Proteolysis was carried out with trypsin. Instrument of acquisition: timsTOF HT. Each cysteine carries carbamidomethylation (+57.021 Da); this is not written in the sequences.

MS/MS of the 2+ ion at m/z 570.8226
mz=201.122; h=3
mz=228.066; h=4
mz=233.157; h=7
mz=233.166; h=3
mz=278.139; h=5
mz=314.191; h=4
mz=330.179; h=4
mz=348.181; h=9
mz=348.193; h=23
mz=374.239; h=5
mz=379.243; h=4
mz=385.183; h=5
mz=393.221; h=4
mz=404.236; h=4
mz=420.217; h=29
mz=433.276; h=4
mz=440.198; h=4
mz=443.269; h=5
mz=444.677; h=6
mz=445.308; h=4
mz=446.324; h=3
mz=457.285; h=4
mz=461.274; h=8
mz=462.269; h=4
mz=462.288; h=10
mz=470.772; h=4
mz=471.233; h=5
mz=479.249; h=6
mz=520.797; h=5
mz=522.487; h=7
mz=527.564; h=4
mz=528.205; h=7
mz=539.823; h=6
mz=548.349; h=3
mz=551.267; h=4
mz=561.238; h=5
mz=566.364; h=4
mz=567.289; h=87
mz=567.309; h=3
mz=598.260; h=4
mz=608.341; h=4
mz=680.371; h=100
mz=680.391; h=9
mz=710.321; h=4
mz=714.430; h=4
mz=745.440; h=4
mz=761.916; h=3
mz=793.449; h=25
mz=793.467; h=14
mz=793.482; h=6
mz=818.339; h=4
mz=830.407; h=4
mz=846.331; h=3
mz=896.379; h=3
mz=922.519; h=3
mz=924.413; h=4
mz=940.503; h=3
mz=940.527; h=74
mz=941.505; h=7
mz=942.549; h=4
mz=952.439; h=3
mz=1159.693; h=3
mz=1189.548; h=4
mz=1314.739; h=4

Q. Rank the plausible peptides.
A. {"TVFLIFSTGR": "very high, 99%"}

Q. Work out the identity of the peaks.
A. 201.122 is b2 | 330.179 is b3-H2O | 348.193 is b3 | 420.217 is y4 | 443.269 is b4-H2O | 461.274 is b4 | 470.772 is y8++ | 567.289 is y5 | 680.371 is y6 | 793.449 is y7 | 922.519 is y8-H2O | 940.527 is y8

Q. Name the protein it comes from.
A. TATA-box-binding protein (tbp, A0ABY6HRB7), residues 147 to 156.

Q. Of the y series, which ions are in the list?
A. y4, y5, y6, y7 and y8.

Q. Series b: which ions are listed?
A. b2, b3 and b4.

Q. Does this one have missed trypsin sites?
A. None.